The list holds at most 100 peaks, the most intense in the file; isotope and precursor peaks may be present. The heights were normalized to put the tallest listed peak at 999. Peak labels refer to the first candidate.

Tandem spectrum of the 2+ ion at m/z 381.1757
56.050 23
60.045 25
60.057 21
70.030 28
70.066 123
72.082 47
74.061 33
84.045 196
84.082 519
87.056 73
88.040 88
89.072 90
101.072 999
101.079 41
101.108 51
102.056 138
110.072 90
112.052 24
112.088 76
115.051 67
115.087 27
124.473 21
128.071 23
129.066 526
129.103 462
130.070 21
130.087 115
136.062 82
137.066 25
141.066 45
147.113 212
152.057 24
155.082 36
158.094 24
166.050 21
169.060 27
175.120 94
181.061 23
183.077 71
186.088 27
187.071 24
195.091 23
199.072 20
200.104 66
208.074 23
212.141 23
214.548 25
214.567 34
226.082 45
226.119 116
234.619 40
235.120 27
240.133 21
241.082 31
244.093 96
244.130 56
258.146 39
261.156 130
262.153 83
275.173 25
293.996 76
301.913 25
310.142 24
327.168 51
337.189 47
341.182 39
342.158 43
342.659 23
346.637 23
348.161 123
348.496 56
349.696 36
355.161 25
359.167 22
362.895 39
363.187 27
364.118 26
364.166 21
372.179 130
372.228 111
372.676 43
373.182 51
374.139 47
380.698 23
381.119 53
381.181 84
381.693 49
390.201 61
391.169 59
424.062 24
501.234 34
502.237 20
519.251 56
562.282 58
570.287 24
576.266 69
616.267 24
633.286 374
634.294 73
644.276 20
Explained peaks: 147.113: y1+ | 261.156: y2+ | 390.201: y3+ | 576.266: y5+ | 633.286: y6+ | 129.066: b2+ | 186.088: b3+ | 129.103: y1-H2O+ | 130.087: y1-NH3+ | 244.130: y2-NH3+ | 501.234: y4-H2O+ | 616.267: y6-NH3+ | 101.072: a2+ | 158.094: a3+ | 226.082: int GGE-H2O | 244.093: int GGE | 84.045: immonium E-H2O | 84.082: immonium K-NH3 | 87.056: immonium N | 101.108: immonium K | 102.056: immonium E | 130.070: b2+ 13C | 502.237: y4-H2O+ 13C | 634.294: y6+ 13C
Proposed peptide: GAGGEENK
Assignment confidence: 0.99
Modified residues: none; Monoisotopic mass: 760.3351 Da; Cleavages seen: 5 of 7; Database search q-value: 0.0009; Source protein: Signal recognition particle subunit SRP68 (SRP68, Q9UHB9); Protein positions: 32-39; Species: Homo sapiens; Precursor neutral mass: 760.337 Da

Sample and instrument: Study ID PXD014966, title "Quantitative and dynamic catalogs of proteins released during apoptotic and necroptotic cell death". Taxon: Homo sapiens. Sample conditions: time: 7 h; method: label-free. Peptides were generated by digestion with trypsin. The spectra were recorded with HCD fragmentation.